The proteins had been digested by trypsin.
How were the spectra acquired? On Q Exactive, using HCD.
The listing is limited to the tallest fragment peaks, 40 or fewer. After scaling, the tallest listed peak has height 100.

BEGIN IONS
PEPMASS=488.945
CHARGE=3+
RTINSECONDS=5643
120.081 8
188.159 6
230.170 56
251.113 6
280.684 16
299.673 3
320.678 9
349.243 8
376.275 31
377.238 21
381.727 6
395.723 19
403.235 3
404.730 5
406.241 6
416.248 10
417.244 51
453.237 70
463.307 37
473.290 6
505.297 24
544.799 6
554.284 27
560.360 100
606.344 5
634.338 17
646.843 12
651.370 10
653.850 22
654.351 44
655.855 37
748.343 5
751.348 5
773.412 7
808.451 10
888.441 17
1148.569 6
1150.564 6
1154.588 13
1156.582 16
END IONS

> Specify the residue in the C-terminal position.
Lysine, symbol K.

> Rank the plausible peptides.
{"[TMT6plex]-FQERDPSK[TMT6plex]": 0.99}

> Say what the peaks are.
Imm-F at 120.08; whole tag at 230.17; y3^2 at 280.68; a1 at 349.24; y1 at 376.28; b1 at 377.24; b4^2 at 395.72; y5^2 at 416.25; b5^2 at 453.24; y2 at 463.31; b2 at 505.30; y7^2 at 544.80; y3 at 560.36; a3 at 606.34; b3 at 634.34; b4-NH3 at 773.41; b5-NH3 at 888.44